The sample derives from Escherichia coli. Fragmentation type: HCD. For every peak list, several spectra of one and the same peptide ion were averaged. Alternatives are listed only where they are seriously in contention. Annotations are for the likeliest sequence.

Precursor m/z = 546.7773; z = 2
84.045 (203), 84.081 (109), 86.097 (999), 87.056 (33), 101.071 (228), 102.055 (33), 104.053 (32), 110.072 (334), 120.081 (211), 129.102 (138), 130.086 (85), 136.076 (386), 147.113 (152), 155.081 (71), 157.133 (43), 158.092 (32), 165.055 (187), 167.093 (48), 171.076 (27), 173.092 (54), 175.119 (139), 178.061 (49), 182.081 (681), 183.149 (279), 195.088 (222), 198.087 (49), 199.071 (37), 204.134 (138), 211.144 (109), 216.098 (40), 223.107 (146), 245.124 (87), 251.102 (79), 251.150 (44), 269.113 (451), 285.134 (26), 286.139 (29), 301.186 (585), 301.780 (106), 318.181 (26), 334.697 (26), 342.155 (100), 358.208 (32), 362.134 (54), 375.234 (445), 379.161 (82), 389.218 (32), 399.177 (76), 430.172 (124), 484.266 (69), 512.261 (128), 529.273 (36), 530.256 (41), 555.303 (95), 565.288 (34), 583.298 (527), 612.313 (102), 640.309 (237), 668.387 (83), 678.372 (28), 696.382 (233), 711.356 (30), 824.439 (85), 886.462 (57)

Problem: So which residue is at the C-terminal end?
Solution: Residue: tyrosine (Y).

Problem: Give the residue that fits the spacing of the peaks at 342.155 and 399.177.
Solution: The separation is 57.022, consistent with glycine (G) at residue mass 57.021.

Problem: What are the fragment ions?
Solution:
- 84.045: imm(Q-17)
- 86.097: imm(L/I)
- 101.071: imm(Q)
- 110.072: imm(H)
- 120.081: imm(F)
- 136.076: imm(Y)
- 167.093: a2
- 182.081: y1
- 195.088: b2
- 198.087: internal QS-18
- 216.098: internal QS
- 251.102: y2-18
- 269.113: y2
- 285.134: internal HF
- 318.181: internal FGL
- 342.155: b3
- 379.161: y3-18
- 389.218: internal FGLA
- 399.177: b4
- 484.266: a5
- 512.261: b5
- 555.303: a6
- 565.288: b6-18
- 583.298: b6
- 668.387: a7
- 678.372: b7-18
- 696.382: b7
- 824.439: b8

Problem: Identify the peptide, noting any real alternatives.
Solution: {"GHFGLALQSY": "99%"}

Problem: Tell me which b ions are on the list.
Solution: b2, b3, b4, b5, b6, b7 and b8.

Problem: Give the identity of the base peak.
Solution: m/z 86.097 is assigned as imm(L/I), that is, the immonium ion of leucine or isoleucine.